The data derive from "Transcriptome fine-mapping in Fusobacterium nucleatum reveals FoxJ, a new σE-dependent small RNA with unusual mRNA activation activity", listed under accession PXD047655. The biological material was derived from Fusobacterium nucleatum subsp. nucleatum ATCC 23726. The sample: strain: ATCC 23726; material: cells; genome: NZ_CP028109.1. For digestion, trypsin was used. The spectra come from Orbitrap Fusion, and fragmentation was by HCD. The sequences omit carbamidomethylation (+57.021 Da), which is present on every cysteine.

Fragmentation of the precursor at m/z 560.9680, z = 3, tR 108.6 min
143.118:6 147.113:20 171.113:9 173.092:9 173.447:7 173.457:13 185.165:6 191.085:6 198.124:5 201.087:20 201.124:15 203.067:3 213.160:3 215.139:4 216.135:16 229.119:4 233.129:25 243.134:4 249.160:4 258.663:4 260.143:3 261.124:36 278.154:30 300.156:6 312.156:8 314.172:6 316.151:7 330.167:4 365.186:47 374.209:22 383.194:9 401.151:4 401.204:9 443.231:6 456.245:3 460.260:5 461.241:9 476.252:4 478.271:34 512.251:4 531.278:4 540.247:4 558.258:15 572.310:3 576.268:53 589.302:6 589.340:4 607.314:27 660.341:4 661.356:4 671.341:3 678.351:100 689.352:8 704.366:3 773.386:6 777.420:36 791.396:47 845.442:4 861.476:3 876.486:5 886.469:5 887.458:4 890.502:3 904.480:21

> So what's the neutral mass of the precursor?
With 1.00728 as the proton mass, (m/z − 1.00728) × 3 = 1679.882 Da.

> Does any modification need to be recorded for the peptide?
Negative.

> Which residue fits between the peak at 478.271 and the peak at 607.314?
They sit 129.043 apart, and that matches glutamate (E) (residue mass 129.043).

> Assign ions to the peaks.
ion	m/z
y1 +K	147.113
y2 +M	278.154
y3 +S	365.186
y4 +L	478.271
y5 +E	607.314
y6 +A	678.351
y7 +V	777.420
y8 +L	890.502
b2 +SK	216.135
b4 +PY	476.252
b5 +L	589.340
b7 +SD	791.396
b8 +L	904.480
y2-18	260.143
y2-17	261.124
y4-18	460.260
y4-17	461.241
y5-18	589.302
y6-18	660.341
b2-18	198.124
b5-17	572.310
b7-18	773.386
b8-18	886.469
b8-17	887.458
a8	876.486
VA-28 internal	143.118
VA internal	171.113
AE-28 internal	173.092
LV-28 internal	185.165
AE internal	201.087
LS internal	201.124
SD internal	203.067
LV internal	213.160
EL-28 internal	215.139
DL internal	229.119
EL internal	243.134
VAE internal	300.156
ELS-18 internal	312.156
AEL internal	314.172
LSD internal	316.151
ELS internal	330.167
PYL internal	374.209
AELS internal	401.204
PYLSD internal	576.268
PYLSDL internal	689.352

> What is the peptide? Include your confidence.
SKPYLSDLVAELSMK
Posterior probability: 99%

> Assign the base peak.
The ion y6 gives the peak at m/z 678.351; it corresponds to the last 6 residues (AELSMK), charge 1+.

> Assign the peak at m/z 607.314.
For m/z 607.314, the assignment is y5: the last 5 residues (ELSMK), charge 1+.

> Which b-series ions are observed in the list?
b2, b4, b5, b7 and b8.

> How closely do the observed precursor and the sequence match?
Calculated m/z 560.9674 implies an error of +1.0 ppm.